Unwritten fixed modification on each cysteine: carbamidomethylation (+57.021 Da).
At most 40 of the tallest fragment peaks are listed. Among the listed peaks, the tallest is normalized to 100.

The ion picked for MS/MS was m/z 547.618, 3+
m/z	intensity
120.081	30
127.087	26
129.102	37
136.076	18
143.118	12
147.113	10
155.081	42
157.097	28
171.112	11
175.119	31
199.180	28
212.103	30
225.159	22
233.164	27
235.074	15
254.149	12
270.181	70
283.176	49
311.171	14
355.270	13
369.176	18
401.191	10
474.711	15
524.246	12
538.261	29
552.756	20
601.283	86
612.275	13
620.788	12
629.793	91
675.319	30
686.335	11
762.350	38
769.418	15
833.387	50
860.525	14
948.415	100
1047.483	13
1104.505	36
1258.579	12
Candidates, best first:
1. VGLIGPGVDASHSFER, probability 0.99
Mods: none
Formula: C72H113N21O23
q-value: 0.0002
Protein match: Putative aminopeptidase FrvX (SAMN05660923_00943, A0A1H2UUZ4)
Position in protein: 311-326
Assignments:
120.081	30	imm(F)
127.087	26	int(GP-CO)
129.102	37	a2
136.076	18	?
143.118	12	int(GL-CO)
147.113	10	?
155.081	42	int(GP)
157.097	28	b2
171.112	11	int(GL)
175.119	31	y1
199.180	28	?
212.103	30	int(GPG)
225.159	22	?
233.164	27	?
235.074	15	?
254.149	12	int(PGV)
270.181	70	b3
283.176	49	?
311.171	14	int(GPGV)
355.270	13	?
369.176	18	int(PGVD)
401.191	10	?
474.711	15	y8++
524.246	12	y9++
538.261	29	y4
552.756	20	y10++
601.283	86	y11++
612.275	13	?
620.788	12	y12-H2O++
629.793	91	y12++
675.319	30	y5
686.335	11	y13++
762.350	38	y6
769.418	15	?
833.387	50	y7
860.525	14	?
948.415	100	y8
1047.483	13	y9
1104.505	36	y10
1258.579	12	y12

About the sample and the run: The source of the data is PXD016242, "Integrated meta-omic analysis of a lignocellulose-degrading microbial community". Protein digestion was performed with trypsin. Spectra were acquired by HCD fragmentation; the instrument was Q Exactive.